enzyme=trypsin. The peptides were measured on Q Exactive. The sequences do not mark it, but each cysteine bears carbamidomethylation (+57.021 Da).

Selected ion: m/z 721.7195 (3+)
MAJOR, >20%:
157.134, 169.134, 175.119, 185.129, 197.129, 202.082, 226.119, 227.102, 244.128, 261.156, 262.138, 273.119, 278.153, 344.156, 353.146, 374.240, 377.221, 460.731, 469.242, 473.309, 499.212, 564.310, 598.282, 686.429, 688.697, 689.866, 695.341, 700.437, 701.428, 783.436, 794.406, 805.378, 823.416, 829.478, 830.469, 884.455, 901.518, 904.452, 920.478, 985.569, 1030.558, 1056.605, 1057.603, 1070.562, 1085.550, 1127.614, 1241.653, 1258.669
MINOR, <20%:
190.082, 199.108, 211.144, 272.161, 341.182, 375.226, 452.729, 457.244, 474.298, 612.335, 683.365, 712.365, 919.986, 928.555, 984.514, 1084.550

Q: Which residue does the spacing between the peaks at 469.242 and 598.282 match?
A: Difference 129.040, in line with glutamate (E) (residue mass 129.043).

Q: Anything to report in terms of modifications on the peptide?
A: Nope.

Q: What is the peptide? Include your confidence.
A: VPQGSEPVKNPEGSAPLVVMK (confident, 99%)

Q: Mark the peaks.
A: 1127.614: y11; 901.518: y9; 564.310: y11^2; 686.429: y6; 278.153: y2; 169.134: a2; 469.242: b5; 197.129: b2; 598.282: b6; 794.406: b8; 377.221: y3; 695.341: b7; 273.119: internal QGS; 688.697: y20^3; 1241.653: y12; 499.212: internal PQGSE; 783.436: y15^2; 1030.558: y10; 919.986: y18^2; 612.335: y12-H2O^2
Probably mixed in: IASNAGVEGAVVINK/2 at m/z 721.40, with 185.129: b2; 261.156: y2; 272.161: b3; 374.240: y3; 457.244: b5; 473.309: y4; 700.437: y7; 829.478: y8; 985.569: y10; 1056.605: y11